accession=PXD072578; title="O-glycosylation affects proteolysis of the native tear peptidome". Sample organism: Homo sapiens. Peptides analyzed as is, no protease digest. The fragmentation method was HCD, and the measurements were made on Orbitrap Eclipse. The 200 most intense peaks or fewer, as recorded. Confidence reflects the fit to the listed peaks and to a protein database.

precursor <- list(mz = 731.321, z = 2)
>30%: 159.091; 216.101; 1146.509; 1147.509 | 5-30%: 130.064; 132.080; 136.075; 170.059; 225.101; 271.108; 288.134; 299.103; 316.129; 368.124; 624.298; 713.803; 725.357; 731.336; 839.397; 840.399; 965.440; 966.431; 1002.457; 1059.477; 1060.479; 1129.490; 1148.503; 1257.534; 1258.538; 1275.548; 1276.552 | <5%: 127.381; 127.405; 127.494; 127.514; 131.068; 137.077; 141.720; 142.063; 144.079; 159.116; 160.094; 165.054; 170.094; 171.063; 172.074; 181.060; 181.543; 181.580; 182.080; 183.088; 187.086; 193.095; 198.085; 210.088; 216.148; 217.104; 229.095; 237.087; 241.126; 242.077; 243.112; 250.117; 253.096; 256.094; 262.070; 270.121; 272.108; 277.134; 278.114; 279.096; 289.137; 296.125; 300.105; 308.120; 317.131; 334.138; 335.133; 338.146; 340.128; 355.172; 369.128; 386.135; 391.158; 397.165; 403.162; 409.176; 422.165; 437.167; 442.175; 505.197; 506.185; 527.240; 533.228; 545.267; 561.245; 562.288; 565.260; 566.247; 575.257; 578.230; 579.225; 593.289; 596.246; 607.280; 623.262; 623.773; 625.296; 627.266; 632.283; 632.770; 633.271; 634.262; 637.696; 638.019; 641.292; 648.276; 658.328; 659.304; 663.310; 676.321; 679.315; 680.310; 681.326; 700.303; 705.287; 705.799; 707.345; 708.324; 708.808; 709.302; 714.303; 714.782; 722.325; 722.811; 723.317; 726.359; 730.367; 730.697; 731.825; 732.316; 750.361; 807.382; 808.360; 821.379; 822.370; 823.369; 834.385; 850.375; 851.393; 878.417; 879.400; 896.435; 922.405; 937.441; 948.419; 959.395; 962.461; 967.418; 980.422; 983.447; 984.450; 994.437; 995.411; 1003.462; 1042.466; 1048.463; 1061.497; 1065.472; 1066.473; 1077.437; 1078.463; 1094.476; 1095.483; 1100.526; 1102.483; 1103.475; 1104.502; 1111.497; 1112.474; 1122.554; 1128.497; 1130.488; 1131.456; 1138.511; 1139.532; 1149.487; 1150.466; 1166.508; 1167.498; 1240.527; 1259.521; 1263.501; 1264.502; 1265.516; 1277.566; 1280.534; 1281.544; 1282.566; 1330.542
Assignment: WESGYNTRATNY, probability 0.99
Molecular formula: C64H88N18O22; Calculated monoisotopic mass: 1460.6321 Da; Explained intensity: 59%; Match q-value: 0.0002; Taxon: Homo sapiens; Order not shown by the fragments: none
Peak assignments: 136.075 Imm-Y, 137.077 Imm-Y 13C, 159.091 Imm-W, 160.094 Imm-W 13C, 182.080 y1+, 278.114 y2-H2O+, 279.096 y2-NH3+, 288.134 a2+, 289.137 a2+ 13C, 296.125 y2+, 308.120 internal SGY, 316.129 b2+, 317.131 b2+ 13C, 335.133 internal GYN, 397.165 y3+, 403.162 b3+, 422.165 internal SGYN, 437.167 internal ESGY, 442.175 b4-H2O+, 533.228 b9++, 575.257 b10-NH3++, 607.280 y5-NH3+, 624.298 y5+, 625.296 y5+ 13C, 632.283 b11-NH3++, 707.345 y6-H2O+, 708.324 y6-NH3+, 722.325 p-H2O++, 722.811 p-NH3++, 723.317 p-NH3++ 13C, 725.357 y6+, 726.359 y6+ 13C, 821.379 y7-H2O+, 822.370 y7-NH3+, 823.369 y7-NH3+ 13C, 839.397 y7+, 840.399 y7+ 13C, 994.437 b8+, 1002.457 y8+, 1003.462 y8+ 13C, 1042.466 y9-NH3+, 1048.463 b9-NH3+, 1059.477 y9+, 1060.479 y9+ 13C, 1065.472 b9+, 1066.473 b9+ 13C, 1128.497 y10-H2O+, 1129.490 y10-NH3+, 1130.488 y10-NH3+ 13C, 1146.509 y10+, 1147.509 y10+ 13C, 1148.503 y10+ 13C2, 1149.487 b10-NH3+, 1166.508 b10+, 1257.534 y11-H2O+, 1258.538 y11-H2O+ 13C, 1275.548 y11+, 1276.552 y11+ 13C, 1277.566 y11+ 13C2, 1280.534 b11+